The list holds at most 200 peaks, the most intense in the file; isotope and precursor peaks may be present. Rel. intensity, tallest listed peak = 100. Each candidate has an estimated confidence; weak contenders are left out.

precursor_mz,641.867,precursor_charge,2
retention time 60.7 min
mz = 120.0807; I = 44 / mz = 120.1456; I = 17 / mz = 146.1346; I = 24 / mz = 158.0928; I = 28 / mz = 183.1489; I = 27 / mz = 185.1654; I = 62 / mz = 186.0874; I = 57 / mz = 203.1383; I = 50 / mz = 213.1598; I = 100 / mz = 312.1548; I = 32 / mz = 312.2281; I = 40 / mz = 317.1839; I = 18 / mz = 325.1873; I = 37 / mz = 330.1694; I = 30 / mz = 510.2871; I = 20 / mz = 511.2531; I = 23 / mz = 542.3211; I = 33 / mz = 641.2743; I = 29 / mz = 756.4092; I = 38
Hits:
1. VIVTEVDPINAL - 99%
Modifications: none | Molecular formula: C58H99N13O19 | Monoisotopic mass: 1281.7180 Da | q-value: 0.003 | Neutral mass: 1281.719 Da | Specificity: one end was not made by the enzyme
Identified fragments: 203.14: y(2), 317.18: y(3), 213.16: b(2), 312.23: b(3), 542.32: b(5), 756.41: b(7), 510.29: y(5)-NH3, 185.17: a(2), 158.09: NA-CO internal, 186.09: NA internal, 312.15: VDP internal, 325.19: PIN internal

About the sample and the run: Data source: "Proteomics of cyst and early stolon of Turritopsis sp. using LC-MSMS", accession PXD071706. The sample: organism: Turritopsis sp; material: cyst; treatment: mechanical injury. Protease: trypsin. MS instrument: LTQ Orbitrap | fragmentation: HCD.